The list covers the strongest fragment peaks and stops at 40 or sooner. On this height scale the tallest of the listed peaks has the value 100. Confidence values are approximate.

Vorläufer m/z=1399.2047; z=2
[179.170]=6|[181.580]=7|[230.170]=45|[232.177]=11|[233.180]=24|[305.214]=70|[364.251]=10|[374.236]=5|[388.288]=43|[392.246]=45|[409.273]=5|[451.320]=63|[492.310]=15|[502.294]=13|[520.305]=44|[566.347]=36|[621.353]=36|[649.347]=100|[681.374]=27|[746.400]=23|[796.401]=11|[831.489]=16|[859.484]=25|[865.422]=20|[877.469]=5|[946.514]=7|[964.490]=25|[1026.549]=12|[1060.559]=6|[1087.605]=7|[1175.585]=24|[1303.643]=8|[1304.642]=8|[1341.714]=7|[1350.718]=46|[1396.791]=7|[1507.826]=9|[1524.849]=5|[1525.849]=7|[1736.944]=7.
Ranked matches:
* (tmtpro)-SQEPISNDQK(tmtpro)VS(ph)DDDK(tmtpro): very high
Theoretical neutral mass: 2796.4000 Da; Mass error: -1.9 ppm; Intensity explained: 74%; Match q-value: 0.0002; Taxon: Mus musculus; Precursor neutral mass: 2796.395 Da
Assigned peaks: 649.347 (b3); 305.214 (tag ion); 451.320 (y1); 392.246 (b1); 520.305 (b2); 566.347 (y2); 621.353 (a3); 681.374 (y3); 859.484 (b5); 964.490 (y6-H3PO4); 1175.585 (b8); 746.400 (b4); 865.422 (y5-H3PO4); 831.489 (a5); 492.310 (a2); 502.294 (b2-H2O); 796.401 (y4); 364.251 (a1); 1304.642 (b9 isotope); 1303.643 (b9); 1525.849 (y8-H3PO4 isotope); 946.514 (b6); 1396.791 (y7-H3PO4); 1060.559 (b7); 877.469 (y10-H3PO4++); 1524.849 (y8-H3PO4)

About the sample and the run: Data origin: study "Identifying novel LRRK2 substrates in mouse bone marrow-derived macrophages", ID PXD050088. The sample was sourced from Mus musculus. The proteins underwent trypsin digestion. Peptides were fragmented with HCD and the spectra were recorded on Orbitrap Eclipse.